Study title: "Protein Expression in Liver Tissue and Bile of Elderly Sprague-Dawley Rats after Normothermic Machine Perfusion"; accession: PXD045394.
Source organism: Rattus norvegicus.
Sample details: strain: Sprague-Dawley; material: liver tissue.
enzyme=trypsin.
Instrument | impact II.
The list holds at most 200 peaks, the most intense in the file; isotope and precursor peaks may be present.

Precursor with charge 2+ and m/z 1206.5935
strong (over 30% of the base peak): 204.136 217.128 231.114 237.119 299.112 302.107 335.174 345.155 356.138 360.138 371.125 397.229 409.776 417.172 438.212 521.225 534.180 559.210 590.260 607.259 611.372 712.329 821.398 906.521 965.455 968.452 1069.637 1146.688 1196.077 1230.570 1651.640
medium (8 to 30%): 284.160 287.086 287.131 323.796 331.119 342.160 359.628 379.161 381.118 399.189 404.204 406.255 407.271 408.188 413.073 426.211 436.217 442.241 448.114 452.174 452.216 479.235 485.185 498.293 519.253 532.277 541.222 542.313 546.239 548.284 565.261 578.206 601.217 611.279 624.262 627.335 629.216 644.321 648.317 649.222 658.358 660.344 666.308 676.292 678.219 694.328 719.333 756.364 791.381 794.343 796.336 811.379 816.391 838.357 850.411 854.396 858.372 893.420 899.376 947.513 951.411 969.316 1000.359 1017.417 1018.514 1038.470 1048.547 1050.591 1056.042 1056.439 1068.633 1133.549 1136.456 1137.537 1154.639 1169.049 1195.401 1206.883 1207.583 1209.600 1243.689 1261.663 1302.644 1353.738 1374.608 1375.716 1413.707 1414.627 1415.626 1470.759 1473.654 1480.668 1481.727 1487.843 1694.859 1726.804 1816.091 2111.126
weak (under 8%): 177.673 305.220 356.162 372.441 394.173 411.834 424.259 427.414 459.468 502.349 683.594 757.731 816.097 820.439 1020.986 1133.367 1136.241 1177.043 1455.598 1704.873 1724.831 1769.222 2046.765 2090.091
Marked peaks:
y(2) 204.136
y(3) 335.174
y(4) 436.217
b(4) 546.239
y(5) 565.261
b(6) 796.336
b(8) 1038.470
y(10) 1048.547
y(19)++ 1056.042
b(20)++ 1133.549
y(12) 1261.663
y(14) 1487.843
y(19) 2111.126
First choice: WDPFYSEILGRPTTLAETMGK (90%)
Modifications: none
Elemental formula: C110H166N26O33S
Theoretical neutral mass: 2411.1831 Da
Precursor mass error: -4.4 ppm
Matched intensity: 10%
Bonds covered: 12 of 20
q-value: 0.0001